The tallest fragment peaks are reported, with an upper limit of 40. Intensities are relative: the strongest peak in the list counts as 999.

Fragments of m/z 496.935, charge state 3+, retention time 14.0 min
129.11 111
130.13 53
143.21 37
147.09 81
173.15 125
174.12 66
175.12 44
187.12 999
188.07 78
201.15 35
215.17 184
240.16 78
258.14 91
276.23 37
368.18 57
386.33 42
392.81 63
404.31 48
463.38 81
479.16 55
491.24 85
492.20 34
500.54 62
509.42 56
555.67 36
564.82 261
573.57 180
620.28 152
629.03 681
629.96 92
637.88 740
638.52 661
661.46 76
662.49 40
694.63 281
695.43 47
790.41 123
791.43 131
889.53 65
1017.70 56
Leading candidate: TLEQQVEKEKEK
Probability correct: 99%
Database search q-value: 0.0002
Source protein: DivIVA family protein (Ccel_2210, B8I4P8)
Location: 100-111
Taxon: Ruminiclostridium cellulolyticum
Measured neutral mass: 1487.783 Da
Order taken from the database: K8-E9
Peaks accounted for: 129.11: y1-H2O; 147.09: y1; 187.12: a2; 215.17: b2; 258.14: y2-H2O; 276.23: y2; 386.33: y3-H2O; 404.31: y3; 463.38: y11³⁺; 491.24: parent-H2O³⁺; 509.42: y8²⁺; 573.57: y9²⁺; 629.03: y10-H2O²⁺; 637.88: y10²⁺; 661.46: y5; 662.49: y5 iso1; 694.63: y11²⁺; 790.41: y6; 889.53: y7; 1017.70: y8

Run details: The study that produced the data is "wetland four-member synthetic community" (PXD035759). Conditions of this sample: organism: Ruminiclostridium cellulolyticum + Desulfovibrio vulgaris + Methanospirillum hungatei + Methanosaeta concilii; strain: H10 + Hildenborough + JF-1 + GP6; material: cells (quad-culture cell pellet); medium: modified VM medium with 10 g/L cellulose. Digestion of the proteins employed trypsin. MS/MS on LTQ Orbitrap Elite, fragmentation by HCD. Low-resolution MS/MS; allow 0.5 m/z on fragment masses.